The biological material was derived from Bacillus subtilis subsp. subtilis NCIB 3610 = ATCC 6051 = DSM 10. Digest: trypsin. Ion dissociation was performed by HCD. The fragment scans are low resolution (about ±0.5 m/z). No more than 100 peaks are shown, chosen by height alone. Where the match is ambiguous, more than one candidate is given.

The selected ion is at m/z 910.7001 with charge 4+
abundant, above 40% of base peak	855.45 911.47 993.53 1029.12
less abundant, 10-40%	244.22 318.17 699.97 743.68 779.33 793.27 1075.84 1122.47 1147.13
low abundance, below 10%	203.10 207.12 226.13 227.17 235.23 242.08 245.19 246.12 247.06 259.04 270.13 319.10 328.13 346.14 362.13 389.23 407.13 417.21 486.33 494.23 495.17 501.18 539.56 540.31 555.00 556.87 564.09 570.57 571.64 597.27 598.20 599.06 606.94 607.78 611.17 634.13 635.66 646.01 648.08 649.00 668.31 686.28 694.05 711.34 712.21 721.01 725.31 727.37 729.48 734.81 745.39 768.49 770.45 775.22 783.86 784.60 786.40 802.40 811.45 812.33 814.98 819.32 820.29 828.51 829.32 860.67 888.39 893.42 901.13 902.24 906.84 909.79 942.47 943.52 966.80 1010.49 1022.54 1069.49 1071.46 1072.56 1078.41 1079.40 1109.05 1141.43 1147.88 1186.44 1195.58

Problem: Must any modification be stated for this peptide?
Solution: Yep: carbamidomethylation on C5.

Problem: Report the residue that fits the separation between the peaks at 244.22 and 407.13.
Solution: The interval measures 162.91 and matches tyrosine (Y), residue mass 163.06.

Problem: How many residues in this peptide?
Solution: 32 residues long.

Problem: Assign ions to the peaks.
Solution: 244.22 (y2 +PK); 407.13 (y3 +Y); 494.23 (y4 +S); 1186.44 (y21^2+); 203.10 (b2 +AM); 318.17 (b3 +D); 417.21 (b4 +V); 635.66 (b11^2+); 699.97 (b12^2+ +E); 743.68 (b13^2+ +S); 966.80 (b17^2+); 226.13 (y2-H2O); 745.39 (b7-NH3); 1122.47 (b10-H2O); 901.13 (b16-H2O^2+); 1078.41 (y19^2+ or y9)

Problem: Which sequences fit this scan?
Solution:
#1 AMDVC[+57.0215]ANHKIEESVAYLSSIIDDVRESISYPK (prob. 99%)

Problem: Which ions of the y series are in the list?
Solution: y2, y3, y4 and y21.